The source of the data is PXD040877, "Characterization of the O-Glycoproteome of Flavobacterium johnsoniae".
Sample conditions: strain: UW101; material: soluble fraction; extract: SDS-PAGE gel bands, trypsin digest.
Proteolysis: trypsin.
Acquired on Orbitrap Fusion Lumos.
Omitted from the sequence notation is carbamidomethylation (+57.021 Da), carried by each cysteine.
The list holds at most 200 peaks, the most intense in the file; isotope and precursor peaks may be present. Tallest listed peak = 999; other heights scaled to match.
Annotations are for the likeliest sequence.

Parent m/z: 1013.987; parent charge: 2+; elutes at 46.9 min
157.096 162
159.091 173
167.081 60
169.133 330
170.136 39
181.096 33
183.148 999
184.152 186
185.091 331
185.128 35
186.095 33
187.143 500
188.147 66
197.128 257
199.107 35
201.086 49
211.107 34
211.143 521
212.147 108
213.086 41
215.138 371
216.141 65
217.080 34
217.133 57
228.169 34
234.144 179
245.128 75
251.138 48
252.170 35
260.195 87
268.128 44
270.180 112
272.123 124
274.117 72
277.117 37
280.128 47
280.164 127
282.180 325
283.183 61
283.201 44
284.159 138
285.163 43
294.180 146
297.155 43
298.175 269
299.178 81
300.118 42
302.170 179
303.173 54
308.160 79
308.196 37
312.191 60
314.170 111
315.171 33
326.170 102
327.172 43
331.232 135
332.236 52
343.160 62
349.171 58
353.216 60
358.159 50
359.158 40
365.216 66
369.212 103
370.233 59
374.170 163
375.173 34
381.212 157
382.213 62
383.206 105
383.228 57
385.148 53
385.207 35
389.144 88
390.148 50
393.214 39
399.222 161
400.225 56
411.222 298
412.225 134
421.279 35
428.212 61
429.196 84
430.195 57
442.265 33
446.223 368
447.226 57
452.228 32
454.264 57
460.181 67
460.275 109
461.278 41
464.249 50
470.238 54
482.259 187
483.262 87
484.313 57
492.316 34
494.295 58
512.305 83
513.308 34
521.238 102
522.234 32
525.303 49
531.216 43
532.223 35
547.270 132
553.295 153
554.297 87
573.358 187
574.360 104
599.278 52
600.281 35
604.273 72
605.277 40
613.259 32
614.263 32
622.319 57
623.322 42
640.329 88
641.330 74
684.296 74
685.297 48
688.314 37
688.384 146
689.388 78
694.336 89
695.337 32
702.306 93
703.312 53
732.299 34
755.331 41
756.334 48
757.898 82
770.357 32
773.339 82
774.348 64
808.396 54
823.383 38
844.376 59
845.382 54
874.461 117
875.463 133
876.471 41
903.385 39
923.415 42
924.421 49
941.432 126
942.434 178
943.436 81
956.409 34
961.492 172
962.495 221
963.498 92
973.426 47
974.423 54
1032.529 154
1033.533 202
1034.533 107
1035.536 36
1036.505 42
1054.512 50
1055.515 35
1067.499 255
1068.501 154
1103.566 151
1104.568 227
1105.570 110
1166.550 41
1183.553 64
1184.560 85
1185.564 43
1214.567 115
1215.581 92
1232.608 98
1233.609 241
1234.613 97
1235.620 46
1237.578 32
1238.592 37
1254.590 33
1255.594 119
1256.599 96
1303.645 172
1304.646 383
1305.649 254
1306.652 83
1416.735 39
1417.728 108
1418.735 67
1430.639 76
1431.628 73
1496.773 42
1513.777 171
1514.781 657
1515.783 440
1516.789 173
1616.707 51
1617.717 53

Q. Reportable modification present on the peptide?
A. No modification to report.

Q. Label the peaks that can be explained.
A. 159.091 -> immonium W; 187.143 -> a2; 188.147 -> a2 iso1; 197.128 -> b2-H2O; 215.138 -> b2; 216.141 -> b2 iso1; 234.144 -> y2; 280.164 -> internal-TPV-H2O; 294.180 -> b3-H2O; 298.175 -> internal-TPV; 299.178 -> internal-TPV iso1; 300.118 -> internal-PDS; 312.191 -> b3; 349.171 -> y3; 374.170 -> internal-EFP; 375.173 -> internal-EFP iso1; 383.206 -> internal-PVW; 428.212 -> y4-H2O; 429.196 -> y4-NH3; 446.223 -> y4; 447.226 -> y4 iso1; 470.238 -> internal-PVWS; 521.238 -> internal-EFPF; 547.270 -> y5; 599.278 -> y10-NH3(2+); 694.336 -> y6; 695.337 -> y6 iso1; 823.383 -> y7; 1067.499 -> y9; 1068.501 -> y9 iso1; 1214.567 -> y10; 1215.581 -> y10 iso1; 1430.639 -> y12; 1616.707 -> y13; 1617.717 -> y13 iso1

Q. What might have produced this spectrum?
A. LTPVWSEFPFEFTPDSK [99%]
Likely interfering peptide: TLSPIPLAEAASWDLEAIK [z=2] - 260.195 -> y2; 302.170 -> b3; 331.232 -> y3; 399.222 -> b4; 460.275 -> y4; 512.305 -> b5; 573.358 -> y5; 688.384 -> y6; 874.461 -> y7; 961.492 -> y8; 1032.529 -> y9; 1103.566 -> y10; 1232.608 -> y11; 1303.645 -> y12; 1416.735 -> y13; 1513.777 -> y14